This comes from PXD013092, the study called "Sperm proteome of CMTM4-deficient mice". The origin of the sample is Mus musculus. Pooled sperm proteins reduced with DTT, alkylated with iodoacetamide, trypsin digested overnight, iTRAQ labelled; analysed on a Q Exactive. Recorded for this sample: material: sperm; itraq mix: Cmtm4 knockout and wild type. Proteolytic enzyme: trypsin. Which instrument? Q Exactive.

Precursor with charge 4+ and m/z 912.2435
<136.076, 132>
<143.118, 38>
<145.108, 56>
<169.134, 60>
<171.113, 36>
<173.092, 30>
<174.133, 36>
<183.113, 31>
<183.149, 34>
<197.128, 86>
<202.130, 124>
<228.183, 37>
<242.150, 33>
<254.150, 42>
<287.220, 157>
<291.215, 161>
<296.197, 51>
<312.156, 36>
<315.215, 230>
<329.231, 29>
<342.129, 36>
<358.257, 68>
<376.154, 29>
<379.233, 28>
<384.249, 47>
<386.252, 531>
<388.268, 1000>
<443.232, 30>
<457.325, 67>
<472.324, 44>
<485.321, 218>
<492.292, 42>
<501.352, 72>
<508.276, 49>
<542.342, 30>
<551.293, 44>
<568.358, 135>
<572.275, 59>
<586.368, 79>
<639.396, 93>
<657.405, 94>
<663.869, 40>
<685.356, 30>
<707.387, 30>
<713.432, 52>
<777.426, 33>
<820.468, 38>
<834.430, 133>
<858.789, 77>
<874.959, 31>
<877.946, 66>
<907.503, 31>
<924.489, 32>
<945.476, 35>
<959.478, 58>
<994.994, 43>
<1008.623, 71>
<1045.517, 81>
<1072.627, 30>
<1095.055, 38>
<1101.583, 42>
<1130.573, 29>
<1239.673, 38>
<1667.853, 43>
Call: [iTRAQ4plex]-GIAVTAYSPLGSPDRPYAK[iTRAQ4plex]PEDPVVM[Oxidation]EIPK[iTRAQ4plex]
Match confidence: very likely, 90%
Modifications: an iTRAQ 4-plex tag on the N-terminus, an iTRAQ 4-plex tag on K19, oxidation on M26 and an iTRAQ 4-plex tag on K30
Matched intensity: 76%
Source protein: Aldo-keto reductase family 1 member B7 (Akr1b7, P21300)
Location: 204-233
Taxon: Mus musculus
Observed mass: 3644.945 Da
Order not shown by the fragments: P9-D22, P23-V25, M26-E27
Annotated peaks: 388.268 y2; 386.252 b3; 315.215 b2; 485.321 b4; 291.215 y1; 287.220 a2; 568.358 b5-H2O; 136.076 Y immonium; 202.130 b1; 657.405 b6; 639.396 b6-H2O; 197.128 internal PV; 586.368 b5; 858.789 b22+++; 501.352 y3; 1008.623 y8-CH4SO; 358.257 a3; 457.325 a4; 169.134 internal PV-CO; 572.275 internal PVVM[Oxidation]E; 145.108 whole tag; 713.432 y5-CH4SO; 296.197 internal PVV; 143.118 internal AV-CO; 820.468 b7; 312.156 internal DPV; 342.129 internal PED; 171.113 internal AV; 777.426 y5; 907.503 b8; 1072.627 y8; 443.232 internal PVVM[Oxidation]; 173.092 internal TA; 685.356 internal PVVM[Oxidation]EI; 376.154 internal VM[Oxidation]E